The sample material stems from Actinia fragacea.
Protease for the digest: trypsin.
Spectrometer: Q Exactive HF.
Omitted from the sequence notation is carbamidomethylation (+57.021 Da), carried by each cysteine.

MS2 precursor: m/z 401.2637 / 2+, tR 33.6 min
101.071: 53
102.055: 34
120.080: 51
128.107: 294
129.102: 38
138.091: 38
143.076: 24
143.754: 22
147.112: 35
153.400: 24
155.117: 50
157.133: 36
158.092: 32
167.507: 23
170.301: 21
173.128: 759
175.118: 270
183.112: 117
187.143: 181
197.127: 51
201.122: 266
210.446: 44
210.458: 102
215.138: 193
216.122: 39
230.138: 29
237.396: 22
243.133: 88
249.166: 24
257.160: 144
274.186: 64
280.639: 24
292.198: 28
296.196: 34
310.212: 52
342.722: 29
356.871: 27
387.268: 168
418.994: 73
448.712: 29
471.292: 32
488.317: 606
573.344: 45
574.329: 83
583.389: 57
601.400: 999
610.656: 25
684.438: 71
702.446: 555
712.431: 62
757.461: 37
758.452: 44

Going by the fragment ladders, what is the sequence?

The 2+ precursor ion, m/z 401.2637, has neutral mass 800.513 Da.

y series, reading in from the C-terminus, initial value water plus a proton (19.018):
y1 175.118: +156.100 = R
y2 274.186: +99.068 = V
y3 387.268: +113.082 = L/I
y4 488.317: +101.049 = T
y5 601.400: +113.083 = L/I
y6 702.446: +101.046 = T
Subtract the last y ion from the whole peptide (MH+): 99.07 = V

Record: peptide VTLTIVR, matched; mass 800.512 Da, calculated. The masses do not tell L from I, so that choice is not read from the ladders.

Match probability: 99%
Labelled peaks: y1-NH3 = 158.092; a2 = 173.128; y1 = 175.118; b2-H2O = 183.112; int(TL-CO) = 187.143; int(TL-H2O) = 197.127; b2 = 201.122; int(TL) = 215.138; y2-NH3 = 257.160; y2 = 274.186; y5-H2O 2+ = 292.198; b3-H2O = 296.196; y6-H2O 2+ = 342.722; y3 = 387.268; y4-NH3 = 471.292; y4 = 488.317; y5-H2O = 583.389; y5 = 601.400; y6-H2O = 684.438; y6 = 702.446